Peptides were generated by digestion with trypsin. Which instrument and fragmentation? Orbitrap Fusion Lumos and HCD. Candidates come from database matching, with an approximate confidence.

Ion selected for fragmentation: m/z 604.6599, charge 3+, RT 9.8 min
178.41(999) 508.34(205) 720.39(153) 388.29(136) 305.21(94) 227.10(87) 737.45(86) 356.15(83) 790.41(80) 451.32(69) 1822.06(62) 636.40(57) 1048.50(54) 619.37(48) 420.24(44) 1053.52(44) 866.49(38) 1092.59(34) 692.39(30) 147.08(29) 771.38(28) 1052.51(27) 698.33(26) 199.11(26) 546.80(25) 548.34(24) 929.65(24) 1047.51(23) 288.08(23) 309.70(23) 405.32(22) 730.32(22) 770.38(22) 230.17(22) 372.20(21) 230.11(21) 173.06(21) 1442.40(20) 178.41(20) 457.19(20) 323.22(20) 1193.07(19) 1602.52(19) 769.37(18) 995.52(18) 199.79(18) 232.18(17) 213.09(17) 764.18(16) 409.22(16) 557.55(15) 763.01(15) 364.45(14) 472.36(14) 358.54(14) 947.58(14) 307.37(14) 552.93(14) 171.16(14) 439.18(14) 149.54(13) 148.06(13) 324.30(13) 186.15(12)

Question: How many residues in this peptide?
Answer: 11 residues long.

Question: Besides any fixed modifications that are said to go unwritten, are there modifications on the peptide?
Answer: Yes. To report: a TMTpro tag on K4 and a TMTpro tag on K11.

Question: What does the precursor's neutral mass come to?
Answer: By the relation M = (m/z − 1.00728) × 3, M is 1810.958 Da.

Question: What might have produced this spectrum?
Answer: DGDK(+304.21)PEETQGK(+304.21) (99%)

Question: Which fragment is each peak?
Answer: b2 = 173.06 | b3 = 288.08 | cleaved tag = 305.21 | internal PEE = 356.15 | b5^2 = 409.22 | y1 = 451.32 | internal PEET = 457.19 | y2 = 508.34 | y7^2 = 546.80 | y3-NH3 = 619.37 | y3 = 636.40 | a4 = 692.39 | b4 = 720.39 | y4 = 737.45 | y5 = 866.49 | y7 = 1092.59

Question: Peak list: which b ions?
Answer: b2, b3, b4 and b5.

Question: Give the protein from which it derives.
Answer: Neutral alpha-glucosidase AB (GANAB, Q14697), residues 207 to 217.

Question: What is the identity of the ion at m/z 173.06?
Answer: m/z 173.06, ion b2, the first 2 residues (DG), charge 1+.

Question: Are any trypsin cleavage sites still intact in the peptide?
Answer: None were missed.